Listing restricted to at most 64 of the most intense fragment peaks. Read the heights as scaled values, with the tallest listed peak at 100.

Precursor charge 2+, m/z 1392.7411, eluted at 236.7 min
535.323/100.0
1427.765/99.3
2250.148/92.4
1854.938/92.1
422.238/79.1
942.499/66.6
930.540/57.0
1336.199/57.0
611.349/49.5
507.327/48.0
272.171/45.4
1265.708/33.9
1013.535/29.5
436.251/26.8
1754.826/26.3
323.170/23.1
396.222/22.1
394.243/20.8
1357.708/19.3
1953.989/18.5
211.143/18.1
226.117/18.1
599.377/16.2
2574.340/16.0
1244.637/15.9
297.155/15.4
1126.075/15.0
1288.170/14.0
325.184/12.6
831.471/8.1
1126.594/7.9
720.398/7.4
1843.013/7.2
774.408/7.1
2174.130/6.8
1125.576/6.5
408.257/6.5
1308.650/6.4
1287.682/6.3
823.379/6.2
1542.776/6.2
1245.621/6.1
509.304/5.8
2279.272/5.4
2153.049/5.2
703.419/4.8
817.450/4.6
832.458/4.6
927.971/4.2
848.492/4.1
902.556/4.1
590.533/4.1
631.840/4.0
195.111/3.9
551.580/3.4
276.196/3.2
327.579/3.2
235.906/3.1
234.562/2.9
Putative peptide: LPPQVPAQVPSQDPFGLAPAYPLEPR
P(correct): 0.99
Monoisotopic mass: 2783.4647 Da
Matched intensity: 83%
Bond coverage: 14 of 25
From protein: Histone-lysine N-methyltransferase 2D (KMT2D, O14686)
Neutral mass: 2783.468 Da
Residues whose order the peaks leave open: P3-Q4, P6-A7, P10-Q12, P14-L17, P19-A20, P22-E24, P25-R26
Matched peaks: internal PP 195.111, b2+ 211.143, internal PQ 226.117, y2+ 272.171, internal PAQ 297.155, internal PPQ 323.170, internal PQV 325.184, internal QVPA 396.222, a4+ 408.257, internal PPQV 422.238, b4+ 436.251, a5+ 507.327, b5+ 535.323, y5+ 611.349, b7+ 703.419, y6+ 774.408, b8+ 831.471, y17++ 927.971, b9+ 930.540, y8+ 942.499, y9+ 1013.535, y21++ 1125.576, y21++ M+1 1126.075, y24++ 1287.682, y25++ 1336.199, b13+ 1357.708, y13+ 1427.765, y14+ 1542.776, y17+ 1854.938, y18+ 1953.989, b21+ 2174.130, y21+ 2250.148, y24+ 2574.340

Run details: Sample origin: Homo sapiens. Digest: trypsin. Fragmentation was carried out by HCD.